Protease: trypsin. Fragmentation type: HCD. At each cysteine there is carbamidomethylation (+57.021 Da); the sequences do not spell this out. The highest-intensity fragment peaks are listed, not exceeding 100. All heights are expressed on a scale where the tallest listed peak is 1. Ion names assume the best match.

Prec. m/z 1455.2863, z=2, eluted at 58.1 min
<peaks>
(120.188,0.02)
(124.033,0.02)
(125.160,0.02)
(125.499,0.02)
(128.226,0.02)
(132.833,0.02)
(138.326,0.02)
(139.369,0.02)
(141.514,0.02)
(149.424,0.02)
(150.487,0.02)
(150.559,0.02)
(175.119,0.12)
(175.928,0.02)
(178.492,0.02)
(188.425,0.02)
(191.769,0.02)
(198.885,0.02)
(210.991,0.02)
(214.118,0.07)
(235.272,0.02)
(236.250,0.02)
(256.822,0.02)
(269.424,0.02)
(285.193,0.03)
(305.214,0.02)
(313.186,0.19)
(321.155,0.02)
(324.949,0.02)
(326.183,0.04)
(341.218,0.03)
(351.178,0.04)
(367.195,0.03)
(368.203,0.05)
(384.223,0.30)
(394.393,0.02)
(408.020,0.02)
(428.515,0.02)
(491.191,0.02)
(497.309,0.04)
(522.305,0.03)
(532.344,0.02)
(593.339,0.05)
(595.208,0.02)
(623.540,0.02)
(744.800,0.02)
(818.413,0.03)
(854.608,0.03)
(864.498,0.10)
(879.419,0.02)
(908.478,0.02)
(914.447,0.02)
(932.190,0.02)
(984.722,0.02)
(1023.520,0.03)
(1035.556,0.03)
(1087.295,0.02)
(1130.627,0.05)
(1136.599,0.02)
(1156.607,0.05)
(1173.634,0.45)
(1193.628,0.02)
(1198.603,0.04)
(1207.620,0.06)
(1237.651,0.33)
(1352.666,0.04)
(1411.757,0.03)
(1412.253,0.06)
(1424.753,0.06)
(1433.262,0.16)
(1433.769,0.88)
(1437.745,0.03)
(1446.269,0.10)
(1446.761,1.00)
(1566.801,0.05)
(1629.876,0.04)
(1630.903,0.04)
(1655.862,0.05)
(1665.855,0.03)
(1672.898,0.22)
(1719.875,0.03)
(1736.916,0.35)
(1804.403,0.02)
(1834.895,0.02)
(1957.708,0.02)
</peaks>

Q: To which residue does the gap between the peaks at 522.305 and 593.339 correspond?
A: Subtraction gives 71.034, which matches the residue mass of alanine (A) (71.037).

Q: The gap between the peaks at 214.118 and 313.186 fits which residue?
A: They sit 99.068 apart, and that matches valine (V) (residue mass 99.068).

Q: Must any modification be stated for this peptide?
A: Yes, it has carbamylation on the N-terminus.

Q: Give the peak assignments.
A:
y1+	175.119
b2+	214.118
a3+	285.193
b3+	313.186
y2-NH3+	321.155
int(PNR)	368.203
b4+	384.223
b5+	497.309
y4+	522.305
y5+	593.339
y7-NH3+	818.413
b8+	864.498
y19++	1023.520
y9+	1035.556
y10+	1136.599
b11-NH3+	1156.607
b11+	1173.634
y22-NH3++	1198.603
y11+	1237.651
y12+	1352.666
parent-H2O++	1446.269
parent-NH3++	1446.761
y14+	1566.801
b16-NH3+	1655.862
b16+	1672.898
y16-NH3+	1719.875
y16+	1736.916

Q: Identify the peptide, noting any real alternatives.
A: (carb)-VAVAIPNRPPDAVLTDTTSLNQAALYR, probability 99%

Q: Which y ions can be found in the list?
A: y1, y4, y5, y9, y10, y11, y12, y14, y16 and y19.

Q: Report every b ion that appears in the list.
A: b2, b3, b4, b5, b8, b11 and b16.

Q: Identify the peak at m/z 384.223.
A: Ion: b4+. m/z: 384.223. Corresponds to the first 4 residues (VAVA), charge 1+.